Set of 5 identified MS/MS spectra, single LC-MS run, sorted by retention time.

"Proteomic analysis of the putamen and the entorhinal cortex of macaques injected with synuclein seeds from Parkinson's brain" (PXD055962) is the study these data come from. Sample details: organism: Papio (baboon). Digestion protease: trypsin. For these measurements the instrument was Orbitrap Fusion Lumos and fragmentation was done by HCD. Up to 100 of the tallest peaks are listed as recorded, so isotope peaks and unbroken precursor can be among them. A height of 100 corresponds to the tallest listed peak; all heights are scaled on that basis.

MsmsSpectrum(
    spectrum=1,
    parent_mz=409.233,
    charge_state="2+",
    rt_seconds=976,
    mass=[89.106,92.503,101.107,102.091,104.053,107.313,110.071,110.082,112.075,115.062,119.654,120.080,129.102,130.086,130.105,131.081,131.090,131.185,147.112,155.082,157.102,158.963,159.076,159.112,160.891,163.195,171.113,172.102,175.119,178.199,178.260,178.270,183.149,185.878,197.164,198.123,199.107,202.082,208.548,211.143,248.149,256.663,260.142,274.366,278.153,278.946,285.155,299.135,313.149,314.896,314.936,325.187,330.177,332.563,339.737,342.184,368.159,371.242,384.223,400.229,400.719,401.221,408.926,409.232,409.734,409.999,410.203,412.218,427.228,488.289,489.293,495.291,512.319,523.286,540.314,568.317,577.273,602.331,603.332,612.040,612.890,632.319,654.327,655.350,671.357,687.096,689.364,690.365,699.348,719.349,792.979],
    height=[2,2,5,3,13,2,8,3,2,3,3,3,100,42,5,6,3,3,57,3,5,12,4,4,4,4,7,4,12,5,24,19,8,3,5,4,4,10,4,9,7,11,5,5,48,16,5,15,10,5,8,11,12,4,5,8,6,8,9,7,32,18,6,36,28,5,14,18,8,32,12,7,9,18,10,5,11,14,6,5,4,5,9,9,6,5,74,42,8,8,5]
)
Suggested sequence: KSNPIMK
How sure: 99%
Peak labels:
a_1	101.107
immonium M	104.053
y_1-18	129.102
y_1-17	130.086
y_1-18 13C	130.105
y_1-17 13C	131.090
y_1	147.112
int PI-28	183.149
b_2-18	198.123
b_2-17	199.107
int SN	202.082
int PI	211.143
y_2-18	260.142
y_2	278.153
int SNP	299.135
b_3-17	313.149
int NPI	325.187
b_3	330.177
int PIM	342.184
precursor-18^2+	400.229
precursor-17^2+	400.719
precursor-17^2+ 13C	401.221
precursor^2+	409.232
precursor^2+ 13C	409.734
int SNPI	412.218
b_4	427.228
y_4	488.289
y_4 13C	489.293
a_5	512.319
b_5-17	523.286
b_5	540.314
y_5	602.331
y_5 13C	603.332
b_6-17	654.327
b_6	671.357
y_6	689.364
y_6 13C	690.365

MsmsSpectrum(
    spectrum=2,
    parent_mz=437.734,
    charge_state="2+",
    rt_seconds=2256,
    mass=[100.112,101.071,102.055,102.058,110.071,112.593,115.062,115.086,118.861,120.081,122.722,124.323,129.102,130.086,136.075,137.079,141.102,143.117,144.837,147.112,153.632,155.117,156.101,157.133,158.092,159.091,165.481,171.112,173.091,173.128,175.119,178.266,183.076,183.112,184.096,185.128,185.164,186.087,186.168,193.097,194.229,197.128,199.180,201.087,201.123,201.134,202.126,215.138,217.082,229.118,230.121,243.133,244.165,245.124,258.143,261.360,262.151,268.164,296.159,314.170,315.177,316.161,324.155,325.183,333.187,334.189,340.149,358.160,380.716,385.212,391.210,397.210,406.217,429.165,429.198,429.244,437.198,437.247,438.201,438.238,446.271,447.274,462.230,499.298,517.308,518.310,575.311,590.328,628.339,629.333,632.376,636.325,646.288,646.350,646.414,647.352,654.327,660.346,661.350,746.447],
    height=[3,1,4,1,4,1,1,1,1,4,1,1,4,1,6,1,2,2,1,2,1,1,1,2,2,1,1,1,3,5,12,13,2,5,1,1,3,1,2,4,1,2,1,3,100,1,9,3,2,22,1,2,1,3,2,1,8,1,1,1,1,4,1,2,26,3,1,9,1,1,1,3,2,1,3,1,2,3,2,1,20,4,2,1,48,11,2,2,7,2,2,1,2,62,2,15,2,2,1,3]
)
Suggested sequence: DLEAIASR
How sure: 99%
Peak labels:
immonium E	102.055
int AI-28	157.133
y_1-17	158.092
int EA-28	173.091
y_1	175.119
int EA-18	183.076
int AI	185.128
int EA	201.087
a_2	201.123
a_2 13C	202.126
int LE-28	215.138
b_2	229.118
b_2 13C	230.121
int LE	243.133
y_2-17	245.124
y_2	262.151
int LEA-18	296.159
int LEA	314.170
y_3-18	315.177
y_3-17	316.161
y_3	333.187
y_3 13C	334.189
b_3-18	340.149
b_3	358.160
b_4	429.198
y_4-17	429.244
y_4	446.271
y_4 13C	447.274
y_5-18	499.298
y_5	517.308
y_5 13C	518.310
y_6-18	628.339
y_6	646.350
y_6 13C	647.352

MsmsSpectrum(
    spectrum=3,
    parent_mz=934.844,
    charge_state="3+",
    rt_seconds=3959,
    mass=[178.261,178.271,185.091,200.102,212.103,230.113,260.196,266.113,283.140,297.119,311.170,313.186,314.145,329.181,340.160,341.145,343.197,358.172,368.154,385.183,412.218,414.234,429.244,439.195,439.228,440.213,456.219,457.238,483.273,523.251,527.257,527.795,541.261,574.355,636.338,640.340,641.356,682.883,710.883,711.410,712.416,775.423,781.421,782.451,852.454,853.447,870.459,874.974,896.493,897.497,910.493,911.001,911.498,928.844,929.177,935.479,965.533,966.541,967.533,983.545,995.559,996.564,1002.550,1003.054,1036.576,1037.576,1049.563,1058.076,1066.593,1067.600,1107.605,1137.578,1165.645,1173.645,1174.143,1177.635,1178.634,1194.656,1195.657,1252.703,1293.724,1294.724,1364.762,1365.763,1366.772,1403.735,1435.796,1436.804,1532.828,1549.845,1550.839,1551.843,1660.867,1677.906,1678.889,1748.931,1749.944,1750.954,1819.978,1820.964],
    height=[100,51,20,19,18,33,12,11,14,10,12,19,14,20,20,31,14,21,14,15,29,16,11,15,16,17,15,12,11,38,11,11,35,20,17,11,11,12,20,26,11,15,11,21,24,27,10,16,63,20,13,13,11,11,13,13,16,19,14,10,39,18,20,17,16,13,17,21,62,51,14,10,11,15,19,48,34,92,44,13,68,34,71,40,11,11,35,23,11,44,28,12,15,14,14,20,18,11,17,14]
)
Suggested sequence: QTAGVTLQAIAAQNAAVQAVNAHSNILK
How sure: 99%
Peak labels:
int QA	200.102
b_2-18	212.103
b_2	230.113
y_2	260.196
b_3-18	283.140
int LQA	313.186
int AQN	314.145
int TAGV	329.181
b_4-18	340.160
b_4-17	341.145
int TLQ	343.197
b_4	358.172
int AAQN	385.183
int TLQA	414.234
a_5	429.244
b_5-18	439.228
b_5-17	440.213
b_5	457.238
b_6-17	541.261
y_5	574.355
y_13^2+	682.883
y_6	711.410
y_6 13C	712.416
y_15^2+	775.423
b_8-18	781.421
y_7	782.451
b_9-18	852.454
b_9-17	853.447
b_9	870.459
y_17^2+	874.974
y_8	896.493
y_8 13C	897.497
y_18^2+	910.493
y_18^2+ 13C	911.001
y_18^2+ 13C2	911.498
precursor-18^3+	928.844
precursor-18^3+ 13C	929.177
b_10-18	965.533
b_10-18 13C	966.541
b_10	983.545
y_9	995.559
y_9 13C	996.564
y_20^2+	1002.550
y_20^2+ 13C	1003.054
b_11-18	1036.576
b_11-18 13C	1037.576
y_10-17	1049.563
y_21-17^2+	1058.076
y_10	1066.593
y_10 13C	1067.600
b_12-18	1107.605
y_23^2+	1173.645
y_23^2+ 13C	1174.143
y_11-17	1177.635
y_11-17 13C	1178.634
y_11	1194.656
y_11 13C	1195.657
y_12	1293.724
y_12 13C	1294.724
y_13	1364.762
y_13 13C	1365.763
y_13 13C2	1366.772
y_14	1435.796
y_14 13C	1436.804
y_15-17	1532.828
y_15	1549.845
y_15 13C	1550.839
y_15 13C2	1551.843
y_16-17	1660.867
y_16	1677.906
y_17	1748.931
y_17 13C	1749.944
y_17 13C2	1750.954
y_18	1819.978

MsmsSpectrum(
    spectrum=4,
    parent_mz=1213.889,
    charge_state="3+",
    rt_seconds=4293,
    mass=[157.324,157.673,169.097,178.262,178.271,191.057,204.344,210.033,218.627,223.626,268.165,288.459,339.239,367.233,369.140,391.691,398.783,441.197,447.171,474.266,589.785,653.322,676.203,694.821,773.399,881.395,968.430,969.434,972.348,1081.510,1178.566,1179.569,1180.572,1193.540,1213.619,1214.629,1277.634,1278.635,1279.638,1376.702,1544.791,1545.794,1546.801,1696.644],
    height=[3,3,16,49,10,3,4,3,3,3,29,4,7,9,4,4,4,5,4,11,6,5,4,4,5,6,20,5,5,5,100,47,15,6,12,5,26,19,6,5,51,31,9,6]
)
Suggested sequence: QEQAPVEDAGPAGANEDDSDVPAVVPLSEYDAVER
How sure: 90%
Peak labels:
int AP	169.097
int APV	268.165
int VPAV	367.233
b_3-17	369.140
y_7^2+	441.197
y_4	474.266
y_10^2+	589.785
b_6	653.322
y_7	881.395
b_9	968.430
b_9 13C	969.434
y_9	1081.510
y_10	1178.566
y_10 13C	1179.569
y_10 13C2	1180.572
b_12	1193.540
y_11	1277.634
y_11 13C	1278.635
y_11 13C2	1279.638
y_12	1376.702
y_14	1544.791
y_14 13C	1545.794
y_14 13C2	1546.801

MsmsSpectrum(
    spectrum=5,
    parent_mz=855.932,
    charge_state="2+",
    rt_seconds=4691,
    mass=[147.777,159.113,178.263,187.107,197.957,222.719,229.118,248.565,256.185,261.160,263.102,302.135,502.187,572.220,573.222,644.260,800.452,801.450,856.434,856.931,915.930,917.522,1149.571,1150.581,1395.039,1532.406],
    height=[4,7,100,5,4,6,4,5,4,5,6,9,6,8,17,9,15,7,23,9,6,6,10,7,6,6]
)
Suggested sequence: SVDFLDAYPSILDQK
How sure: 90%
Peak labels:
a_2	159.113
b_2	187.107
b_3	302.135
y_7	800.452
y_7 13C	801.450
y_10	1149.571
y_10 13C	1150.581